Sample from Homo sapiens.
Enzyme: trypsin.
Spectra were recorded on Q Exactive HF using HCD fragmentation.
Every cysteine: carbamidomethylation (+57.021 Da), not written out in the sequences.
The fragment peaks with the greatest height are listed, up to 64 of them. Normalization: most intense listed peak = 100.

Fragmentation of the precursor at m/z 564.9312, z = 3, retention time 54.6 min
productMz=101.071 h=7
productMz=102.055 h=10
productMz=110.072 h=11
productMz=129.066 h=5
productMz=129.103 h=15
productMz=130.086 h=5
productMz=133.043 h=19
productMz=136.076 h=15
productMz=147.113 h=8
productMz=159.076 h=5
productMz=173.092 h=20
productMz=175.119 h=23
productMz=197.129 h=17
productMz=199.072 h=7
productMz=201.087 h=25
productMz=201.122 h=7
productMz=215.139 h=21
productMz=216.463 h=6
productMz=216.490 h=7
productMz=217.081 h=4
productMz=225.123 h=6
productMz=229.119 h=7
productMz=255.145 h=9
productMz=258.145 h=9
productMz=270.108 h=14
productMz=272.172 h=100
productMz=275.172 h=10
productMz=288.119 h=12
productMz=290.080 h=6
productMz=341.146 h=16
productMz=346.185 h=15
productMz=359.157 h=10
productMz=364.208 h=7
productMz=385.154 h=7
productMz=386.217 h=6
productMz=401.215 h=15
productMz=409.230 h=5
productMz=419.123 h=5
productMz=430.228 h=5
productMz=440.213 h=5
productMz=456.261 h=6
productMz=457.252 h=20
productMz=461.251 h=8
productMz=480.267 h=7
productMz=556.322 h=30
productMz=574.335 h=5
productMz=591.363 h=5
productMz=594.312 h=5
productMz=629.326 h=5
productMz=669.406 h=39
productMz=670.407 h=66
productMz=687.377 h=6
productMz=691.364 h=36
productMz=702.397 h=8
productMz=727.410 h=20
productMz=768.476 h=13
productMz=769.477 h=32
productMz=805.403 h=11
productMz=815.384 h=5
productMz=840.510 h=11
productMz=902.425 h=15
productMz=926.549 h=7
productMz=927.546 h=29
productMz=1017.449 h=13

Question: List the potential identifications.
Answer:
1. ELCEENLNPNAHPR, confident, 99%

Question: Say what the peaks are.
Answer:
175.12  y_1
272.17  y_2
409.23  y_3
480.27  y_4
594.31  y_5
691.36  y_6
346.19  y_6^2+
805.40  y_7
255.15  y_2-NH3
225.12  b_2-H2O
385.15  b_3-H2O
102.06  a_1
215.14  a_2
419.12  int. CEE
110.07  immonium H
133.04  immonium C(cam)